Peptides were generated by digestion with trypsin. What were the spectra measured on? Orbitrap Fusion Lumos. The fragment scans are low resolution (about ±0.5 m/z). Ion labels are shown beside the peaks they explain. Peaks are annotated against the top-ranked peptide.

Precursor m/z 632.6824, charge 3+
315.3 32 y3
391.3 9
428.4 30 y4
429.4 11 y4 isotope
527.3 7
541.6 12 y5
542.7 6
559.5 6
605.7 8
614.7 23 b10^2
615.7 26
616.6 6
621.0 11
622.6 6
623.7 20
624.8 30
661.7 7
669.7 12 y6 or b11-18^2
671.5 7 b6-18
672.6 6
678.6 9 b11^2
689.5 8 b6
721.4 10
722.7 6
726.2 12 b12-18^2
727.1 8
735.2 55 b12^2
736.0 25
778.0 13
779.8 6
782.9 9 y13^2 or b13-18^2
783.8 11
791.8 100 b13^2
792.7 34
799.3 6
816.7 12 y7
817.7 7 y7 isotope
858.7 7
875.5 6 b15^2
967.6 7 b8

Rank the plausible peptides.
  GFKDQIYDIFQLLPAK (99%)

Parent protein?
RNA helicase (SELMODRAFT_228839, D8SGB8), residues 197 to 212 (other genes whose proteins hold it: 1).

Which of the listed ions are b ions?
b6, b8, b10, b11, b12, b13 and b15.

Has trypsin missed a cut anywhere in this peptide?
1, after K3.

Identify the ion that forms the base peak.
mz=791.8; ion=b13^2; description=the first 13 residues (GFKDQIYDIFQLL), charge 2+